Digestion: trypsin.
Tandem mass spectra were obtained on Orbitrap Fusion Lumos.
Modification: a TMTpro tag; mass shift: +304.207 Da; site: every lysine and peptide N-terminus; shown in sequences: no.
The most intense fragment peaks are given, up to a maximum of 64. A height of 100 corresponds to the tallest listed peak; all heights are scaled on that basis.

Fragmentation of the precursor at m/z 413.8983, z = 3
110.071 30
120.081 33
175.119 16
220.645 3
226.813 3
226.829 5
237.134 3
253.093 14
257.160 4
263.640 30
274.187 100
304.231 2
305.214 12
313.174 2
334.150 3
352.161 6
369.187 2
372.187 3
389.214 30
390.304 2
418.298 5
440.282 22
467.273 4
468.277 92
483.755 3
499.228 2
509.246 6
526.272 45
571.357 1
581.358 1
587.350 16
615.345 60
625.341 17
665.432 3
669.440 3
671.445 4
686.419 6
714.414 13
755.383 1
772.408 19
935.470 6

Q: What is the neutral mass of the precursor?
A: 1238.673 Da. Working: subtract the proton mass 1.00728 from the m/z, then multiply by 3.

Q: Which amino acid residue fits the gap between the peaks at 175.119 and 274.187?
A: The difference is 99.068, which corresponds to valine (V), residue mass 99.068.

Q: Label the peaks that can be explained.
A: 175.119 = y1 +R, 274.187 = y2 +V, 389.214 = y3 +D, 526.272 = y4 +H, 263.640 = y4++, 625.341 = y5 +V, 313.174 = y5++, 772.408 = y6 +F, 468.277 = b1 +Y, 615.345 = b2 +F, 714.414 = b3 +V, 483.755 = b5++ +HD, 257.160 = y2-NH3, 372.187 = y3-NH3, 509.246 = y4-NH3, 755.383 = y6-NH3, 440.282 = a1, 587.350 = a2, 686.419 = a3, 237.134 = int(VH), 253.093 = int(HD), 352.161 = int(VHD), 499.228 = int(FVHD), 110.071 = imm H, 120.081 = imm F, 305.214 = intact tag

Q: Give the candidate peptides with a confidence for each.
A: YFVHDVR [99%]

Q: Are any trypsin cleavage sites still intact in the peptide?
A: There are none.

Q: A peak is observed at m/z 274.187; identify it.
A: The peak at m/z 274.187 is y2: the last 2 residues (VR), charge 1+.